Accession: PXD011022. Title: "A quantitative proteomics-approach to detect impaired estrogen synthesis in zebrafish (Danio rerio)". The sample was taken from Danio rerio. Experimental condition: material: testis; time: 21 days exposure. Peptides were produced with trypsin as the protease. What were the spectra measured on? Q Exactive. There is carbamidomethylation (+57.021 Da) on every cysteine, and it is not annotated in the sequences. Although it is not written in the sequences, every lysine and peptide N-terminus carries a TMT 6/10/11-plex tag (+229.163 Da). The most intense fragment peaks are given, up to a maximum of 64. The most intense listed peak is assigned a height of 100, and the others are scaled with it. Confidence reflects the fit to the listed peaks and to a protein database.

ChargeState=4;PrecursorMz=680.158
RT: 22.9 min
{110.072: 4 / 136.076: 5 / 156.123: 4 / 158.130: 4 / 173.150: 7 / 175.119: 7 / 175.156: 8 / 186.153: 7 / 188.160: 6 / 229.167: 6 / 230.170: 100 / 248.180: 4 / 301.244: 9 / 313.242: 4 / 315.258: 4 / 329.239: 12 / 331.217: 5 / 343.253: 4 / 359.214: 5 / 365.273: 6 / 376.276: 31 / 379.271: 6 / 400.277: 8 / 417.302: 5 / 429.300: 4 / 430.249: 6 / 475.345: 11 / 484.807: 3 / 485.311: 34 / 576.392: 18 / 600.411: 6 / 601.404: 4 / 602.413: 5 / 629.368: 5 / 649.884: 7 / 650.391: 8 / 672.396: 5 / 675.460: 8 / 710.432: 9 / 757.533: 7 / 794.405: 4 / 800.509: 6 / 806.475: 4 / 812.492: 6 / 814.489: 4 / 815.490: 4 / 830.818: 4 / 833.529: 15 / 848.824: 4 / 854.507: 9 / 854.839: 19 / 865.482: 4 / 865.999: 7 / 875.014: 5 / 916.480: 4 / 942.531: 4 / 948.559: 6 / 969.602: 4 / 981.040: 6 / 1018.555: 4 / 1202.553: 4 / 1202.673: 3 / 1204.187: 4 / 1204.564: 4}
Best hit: VAKPDITDNKDGTVTVK
Chance of being right: 99%
PTMs: only the fixed ones; Molecular formula: C109[13C]16H213N25[15N]4O36; Intensity explained: 56%; Cleavages seen: 11 of 16; Taxon: Danio rerio; Neutral mass: 2716.603 Da; Order taken from the database: P4-D5, I6-D8, N9-K10, G12-T13
Peak assignments:
{110.072: 4 = none / 136.076: 5 = none / 156.123: 4 = none / 158.130: 4 = none / 173.150: 7 = none / 175.119: 7 = none / 175.156: 8 = none / 186.153: 7 = none / 188.160: 6 = none / 229.167: 6 = none / 230.170: 100 = tag ion / 248.180: 4 = none / 301.244: 9 = a1+ / 313.242: 4 = none / 315.258: 4 = none / 329.239: 12 = b1+ / 331.217: 5 = none / 343.253: 4 = none / 359.214: 5 = none / 365.273: 6 = none / 376.276: 31 = y1+ / 379.271: 6 = b3++ / 400.277: 8 = b2+ / 417.302: 5 = none / 429.300: 4 = none / 430.249: 6 = none / 475.345: 11 = y2+ / 484.807: 3 = none / 485.311: 34 = b5++ / 576.392: 18 = y3+ / 600.411: 6 = none / 601.404: 4 = none / 602.413: 5 = none / 629.368: 5 = none / 649.884: 7 = b8++ / 650.391: 8 = b8++ isotope / 672.396: 5 = none / 675.460: 8 = y4+ / 710.432: 9 = y9++ / 757.533: 7 = b3+ / 794.405: 4 = none / 800.509: 6 = none / 806.475: 4 = none / 812.492: 6 = none / 814.489: 4 = none / 815.490: 4 = none / 830.818: 4 = none / 833.529: 15 = y6+ / 848.824: 4 = none / 854.507: 9 = none / 854.839: 19 = none / 865.482: 4 = none / 865.999: 7 = y12-H2O++ / 875.014: 5 = y12++ / 916.480: 4 = none / 942.531: 4 = none / 948.559: 6 = y7+ / 969.602: 4 = none / 981.040: 6 = none / 1018.555: 4 = none / 1202.553: 4 = none / 1202.673: 3 = none / 1204.187: 4 = none / 1204.564: 4 = none}